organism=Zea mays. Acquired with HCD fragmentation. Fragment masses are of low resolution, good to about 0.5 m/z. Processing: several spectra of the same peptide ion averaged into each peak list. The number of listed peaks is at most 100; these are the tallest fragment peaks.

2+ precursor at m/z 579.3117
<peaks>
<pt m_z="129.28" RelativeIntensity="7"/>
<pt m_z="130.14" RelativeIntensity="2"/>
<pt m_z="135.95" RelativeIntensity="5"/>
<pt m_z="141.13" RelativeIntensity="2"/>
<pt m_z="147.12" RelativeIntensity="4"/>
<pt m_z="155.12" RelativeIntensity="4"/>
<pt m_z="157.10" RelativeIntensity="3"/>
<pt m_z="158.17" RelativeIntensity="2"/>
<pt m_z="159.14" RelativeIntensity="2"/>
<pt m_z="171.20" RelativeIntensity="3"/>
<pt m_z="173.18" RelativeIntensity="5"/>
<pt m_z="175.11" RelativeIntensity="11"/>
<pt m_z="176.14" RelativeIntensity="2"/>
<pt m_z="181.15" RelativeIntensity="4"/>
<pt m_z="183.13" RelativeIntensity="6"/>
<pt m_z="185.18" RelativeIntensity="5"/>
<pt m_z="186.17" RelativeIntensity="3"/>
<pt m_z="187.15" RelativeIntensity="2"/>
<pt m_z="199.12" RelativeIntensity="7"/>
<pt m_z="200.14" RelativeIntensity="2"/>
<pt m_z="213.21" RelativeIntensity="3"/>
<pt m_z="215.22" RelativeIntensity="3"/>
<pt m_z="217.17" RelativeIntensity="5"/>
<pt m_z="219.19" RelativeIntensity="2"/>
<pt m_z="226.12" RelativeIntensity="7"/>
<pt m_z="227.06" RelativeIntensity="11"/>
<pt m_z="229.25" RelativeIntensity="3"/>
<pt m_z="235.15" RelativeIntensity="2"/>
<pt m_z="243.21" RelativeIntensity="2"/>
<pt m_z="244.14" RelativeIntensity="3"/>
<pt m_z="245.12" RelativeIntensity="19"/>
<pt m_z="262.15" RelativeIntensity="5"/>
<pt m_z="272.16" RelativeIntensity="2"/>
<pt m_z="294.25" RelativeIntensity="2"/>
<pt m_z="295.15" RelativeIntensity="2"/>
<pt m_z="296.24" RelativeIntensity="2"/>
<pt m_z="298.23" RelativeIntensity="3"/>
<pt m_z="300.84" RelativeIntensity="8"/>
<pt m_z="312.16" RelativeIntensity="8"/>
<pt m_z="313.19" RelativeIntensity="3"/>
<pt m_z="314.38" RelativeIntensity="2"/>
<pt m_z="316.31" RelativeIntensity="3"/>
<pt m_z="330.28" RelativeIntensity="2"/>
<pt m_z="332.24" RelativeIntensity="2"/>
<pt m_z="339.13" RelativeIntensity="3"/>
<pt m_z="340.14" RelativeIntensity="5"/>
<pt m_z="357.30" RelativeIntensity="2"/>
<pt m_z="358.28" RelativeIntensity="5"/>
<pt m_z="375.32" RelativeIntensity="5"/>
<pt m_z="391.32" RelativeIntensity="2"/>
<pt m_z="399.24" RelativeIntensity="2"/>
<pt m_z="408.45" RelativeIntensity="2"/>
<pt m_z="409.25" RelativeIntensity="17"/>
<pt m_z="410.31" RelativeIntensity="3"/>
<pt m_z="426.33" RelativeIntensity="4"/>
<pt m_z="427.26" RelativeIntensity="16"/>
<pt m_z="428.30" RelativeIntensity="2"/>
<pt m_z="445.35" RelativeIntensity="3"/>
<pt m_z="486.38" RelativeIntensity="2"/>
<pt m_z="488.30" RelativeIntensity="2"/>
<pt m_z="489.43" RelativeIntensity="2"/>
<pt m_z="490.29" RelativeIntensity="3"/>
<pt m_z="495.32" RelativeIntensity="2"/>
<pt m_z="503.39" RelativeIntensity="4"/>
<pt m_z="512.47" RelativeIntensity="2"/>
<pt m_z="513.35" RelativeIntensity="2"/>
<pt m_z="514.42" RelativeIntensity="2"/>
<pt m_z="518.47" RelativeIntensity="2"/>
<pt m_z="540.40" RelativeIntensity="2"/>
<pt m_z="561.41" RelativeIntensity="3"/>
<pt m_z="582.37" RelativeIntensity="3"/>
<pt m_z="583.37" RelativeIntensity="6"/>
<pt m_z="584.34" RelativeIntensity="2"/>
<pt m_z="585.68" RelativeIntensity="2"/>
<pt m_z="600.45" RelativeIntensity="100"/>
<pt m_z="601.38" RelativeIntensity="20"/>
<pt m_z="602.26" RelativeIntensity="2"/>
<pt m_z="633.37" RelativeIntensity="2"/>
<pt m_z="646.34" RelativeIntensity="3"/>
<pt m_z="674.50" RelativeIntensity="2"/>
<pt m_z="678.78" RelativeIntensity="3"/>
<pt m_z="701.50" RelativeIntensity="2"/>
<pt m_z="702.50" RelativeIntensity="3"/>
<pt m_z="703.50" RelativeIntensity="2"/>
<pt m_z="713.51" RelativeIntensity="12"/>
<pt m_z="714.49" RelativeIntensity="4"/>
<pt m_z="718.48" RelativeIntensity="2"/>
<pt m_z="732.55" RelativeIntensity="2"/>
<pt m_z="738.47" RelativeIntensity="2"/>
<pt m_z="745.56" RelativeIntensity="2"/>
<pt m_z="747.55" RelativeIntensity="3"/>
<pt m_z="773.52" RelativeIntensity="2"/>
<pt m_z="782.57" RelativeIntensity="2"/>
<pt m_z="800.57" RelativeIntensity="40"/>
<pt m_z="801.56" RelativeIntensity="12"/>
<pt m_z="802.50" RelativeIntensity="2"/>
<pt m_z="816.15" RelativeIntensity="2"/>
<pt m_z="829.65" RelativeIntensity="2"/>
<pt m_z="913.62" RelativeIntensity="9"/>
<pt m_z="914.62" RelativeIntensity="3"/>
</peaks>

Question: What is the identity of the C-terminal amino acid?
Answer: The residue is arginine (R).

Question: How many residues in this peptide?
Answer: Number of residues: 10.

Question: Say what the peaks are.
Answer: 175.11 = y1 +R, 262.15 = y2 +S, 375.32 = y3 +L, 503.39 = y4 +Q, 600.45 = y5 +P, 300.84 = y5++, 713.51 = y6 +L, 800.57 = y7 +S, 913.62 = y8 +I, 245.12 = b2 +ED, 445.35 = b4 +IS, 582.37 = y5-H2O, 583.37 = y5-NH3, 782.57 = y7-H2O, 227.06 = b2-H2O, 340.14 = b3-H2O, 427.26 = b4-H2O, 217.17 = a2, 330.28 = a3, 428.30 = b4-H2O isotope, 584.34 = y5-NH3 isotope, 601.38 = y5 isotope, 714.49 = y6 isotope, 801.56 = y7 isotope, 914.62 = y8 isotope

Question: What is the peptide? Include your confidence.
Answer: EDISLPQLSR
Estimated probability: 99%
Competing matches: none